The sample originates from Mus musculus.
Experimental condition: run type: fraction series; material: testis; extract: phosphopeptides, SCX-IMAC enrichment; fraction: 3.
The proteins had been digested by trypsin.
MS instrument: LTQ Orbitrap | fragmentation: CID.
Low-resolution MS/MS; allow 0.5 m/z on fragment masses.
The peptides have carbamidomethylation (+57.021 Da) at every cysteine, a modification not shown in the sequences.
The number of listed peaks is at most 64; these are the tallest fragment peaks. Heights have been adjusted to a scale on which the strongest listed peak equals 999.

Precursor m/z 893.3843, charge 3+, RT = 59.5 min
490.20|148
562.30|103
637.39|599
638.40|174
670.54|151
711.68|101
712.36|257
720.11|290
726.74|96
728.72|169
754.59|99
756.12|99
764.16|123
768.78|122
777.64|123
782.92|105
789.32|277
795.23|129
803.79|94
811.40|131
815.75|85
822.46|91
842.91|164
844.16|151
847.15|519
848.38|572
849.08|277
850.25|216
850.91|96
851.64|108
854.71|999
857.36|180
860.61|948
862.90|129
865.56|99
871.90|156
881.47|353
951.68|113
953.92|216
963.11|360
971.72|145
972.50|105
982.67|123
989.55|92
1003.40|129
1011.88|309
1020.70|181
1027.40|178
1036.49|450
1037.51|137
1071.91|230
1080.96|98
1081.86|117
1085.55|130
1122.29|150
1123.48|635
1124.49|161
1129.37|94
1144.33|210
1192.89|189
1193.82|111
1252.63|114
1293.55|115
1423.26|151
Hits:
* EYGST[Phospho]S[Phospho]SIDRQGLSGENVFAMLR isolated at M+1 (very weak, 25%)
* EYGSTS[Phospho]S[Phospho]IDRQGLSGENVFAMLR isolated at M+1 (very weak, 20%)
* EYGST[Phospho]SS[Phospho]IDRQGLSGENVFAMLR isolated at M+1 (very weak, 20%)
* EYGS[Phospho]TS[Phospho]SIDRQGLSGENVFAMLR isolated at M+1 (very weak, 10%)
The fragments leave the site open.
Measured neutral mass: 2677.131 Da (M+1 peak)
Identified fragments (top candidate):
490.20 → y4
562.30 → y10^2
637.39 → y5
638.40 → y5 isotope
711.68 → y13^2
712.36 → b12-H2O^2
728.72 → b13-H3PO4^2
777.64 → b13^2
789.32 → y14^2
847.15 → y15^2
860.61 → prec-H3PO4^3
865.56 → b16-H3PO4^2
971.72 → b17^2 or b18-H3PO4^2
1011.88 → b18-H2O^2
1036.49 → y9
1037.51 → y9 isotope
1080.96 → b20-H3PO4^2
1085.55 → b19-H2O^2
1123.48 → y10
1124.49 → y10 isotope
1192.89 → y21^2
1293.55 → y12